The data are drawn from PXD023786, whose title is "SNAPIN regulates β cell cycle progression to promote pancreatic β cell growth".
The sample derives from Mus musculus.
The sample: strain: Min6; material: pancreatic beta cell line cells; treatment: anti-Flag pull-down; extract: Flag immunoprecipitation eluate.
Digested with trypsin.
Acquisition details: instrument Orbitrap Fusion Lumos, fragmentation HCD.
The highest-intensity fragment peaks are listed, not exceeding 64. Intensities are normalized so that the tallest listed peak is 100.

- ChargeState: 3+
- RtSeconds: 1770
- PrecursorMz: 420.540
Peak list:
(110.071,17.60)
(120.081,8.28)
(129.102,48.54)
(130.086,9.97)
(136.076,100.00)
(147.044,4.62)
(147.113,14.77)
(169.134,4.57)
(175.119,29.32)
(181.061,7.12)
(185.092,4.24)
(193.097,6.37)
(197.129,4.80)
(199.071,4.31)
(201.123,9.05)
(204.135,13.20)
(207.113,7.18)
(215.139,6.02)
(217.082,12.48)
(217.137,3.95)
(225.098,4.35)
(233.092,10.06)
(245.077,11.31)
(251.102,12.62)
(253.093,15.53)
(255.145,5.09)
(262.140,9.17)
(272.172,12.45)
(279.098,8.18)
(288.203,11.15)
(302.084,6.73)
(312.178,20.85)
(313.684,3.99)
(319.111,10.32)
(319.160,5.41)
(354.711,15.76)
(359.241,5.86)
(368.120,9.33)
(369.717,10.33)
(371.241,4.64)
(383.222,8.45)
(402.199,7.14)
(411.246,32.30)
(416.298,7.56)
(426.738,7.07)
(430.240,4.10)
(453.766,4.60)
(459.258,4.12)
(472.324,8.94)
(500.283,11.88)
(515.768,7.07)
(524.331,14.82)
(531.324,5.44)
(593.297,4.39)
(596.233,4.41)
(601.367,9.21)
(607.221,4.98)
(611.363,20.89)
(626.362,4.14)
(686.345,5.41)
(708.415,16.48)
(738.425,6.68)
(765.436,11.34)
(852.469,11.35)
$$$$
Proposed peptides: {"YDESGPSIVHR": 0.99}
Mods: none | Elemental formula: C54H82N16O19 | Monoisotopic mass: 1258.5942 Da | Cleavages seen: 9 of 10 | Precursor neutral mass: 1258.598 Da | Peptide ends: one end was not made by the enzyme
Marked peaks: 136.076 imm. Y | 411.246 y3 | 175.119 y1 | 611.363 y5 | 312.178 y2 | 110.071 imm. H | 708.415 y6 | 354.711 y6^2 | 524.331 y4 | 251.102 a2 | 217.082 internal ES | 852.469 y8 | 765.436 y7 | 245.077 internal DE | 201.123 internal SI | 383.222 y7^2 | 279.098 b2 | 426.738 y8^2 | 199.071 internal ES-H2O | 185.092 internal PS